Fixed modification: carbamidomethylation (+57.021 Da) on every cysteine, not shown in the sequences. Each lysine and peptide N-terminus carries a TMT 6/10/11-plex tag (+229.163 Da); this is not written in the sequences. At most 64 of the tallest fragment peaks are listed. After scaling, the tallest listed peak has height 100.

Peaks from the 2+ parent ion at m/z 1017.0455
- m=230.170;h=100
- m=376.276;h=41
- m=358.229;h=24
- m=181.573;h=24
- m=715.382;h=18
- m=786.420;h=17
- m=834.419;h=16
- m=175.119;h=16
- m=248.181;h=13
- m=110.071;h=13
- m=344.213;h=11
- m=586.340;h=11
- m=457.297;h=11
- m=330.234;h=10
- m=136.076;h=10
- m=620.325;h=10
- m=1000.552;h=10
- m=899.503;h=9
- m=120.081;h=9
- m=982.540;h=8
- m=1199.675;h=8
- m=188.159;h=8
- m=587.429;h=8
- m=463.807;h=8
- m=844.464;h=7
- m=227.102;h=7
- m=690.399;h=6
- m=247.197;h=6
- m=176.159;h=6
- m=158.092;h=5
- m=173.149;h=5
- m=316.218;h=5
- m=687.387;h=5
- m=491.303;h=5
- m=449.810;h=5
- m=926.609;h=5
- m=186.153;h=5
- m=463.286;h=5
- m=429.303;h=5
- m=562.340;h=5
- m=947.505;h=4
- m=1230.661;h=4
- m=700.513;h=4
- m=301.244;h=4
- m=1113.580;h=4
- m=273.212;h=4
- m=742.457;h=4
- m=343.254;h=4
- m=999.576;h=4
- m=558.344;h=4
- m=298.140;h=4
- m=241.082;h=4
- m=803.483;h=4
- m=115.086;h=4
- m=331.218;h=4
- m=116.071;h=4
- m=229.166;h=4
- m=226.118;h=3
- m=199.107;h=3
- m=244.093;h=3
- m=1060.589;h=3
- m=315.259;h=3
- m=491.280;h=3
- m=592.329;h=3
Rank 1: NFEVDLLEIGGSQNLR
Certainty: near certain
Calculated monoisotopic mass: 2032.0792 Da
Mass error: -1.4 ppm
Matched intensity: 35%
Cleavages seen: 8 of 15
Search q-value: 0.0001
From protein: ADP-ribosylation factor-like protein 10 (Arl10, Q9QXJ4)
Protein positions: 120-135
Protein's organism: Mus musculus
Measured neutral mass: 2032.076 Da
Ions assigned: y1 = 175.119 | y8 = 844.464 | y11 = 1199.675 | b1 = 344.213 | b2 = 491.280 | b3 = 620.325 | b5 = 834.419 | b6 = 947.505 | b7 = 1060.589 | y1-NH3 = 158.092 | a1 = 316.218 | a2 = 463.286 | a3 = 592.329 | immonium F = 120.081 | tag ion = 230.170

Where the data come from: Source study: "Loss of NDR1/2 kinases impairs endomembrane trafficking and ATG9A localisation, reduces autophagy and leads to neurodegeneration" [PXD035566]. Organism of origin: Mus musculus. The sample: strain: C57BL/6J background; material: hippocampus; time: postnatal day 20; extract: total proteome (phospho-enrichment flow-through), high-pH reversed-phase fraction; tmt mix: 5 control and 5 Ndr1/2 double knockout hippocampi; fraction: high-pH fraction 4. Enzyme: trypsin. Recorded with HCD fragmentation (instrument: Orbitrap Eclipse).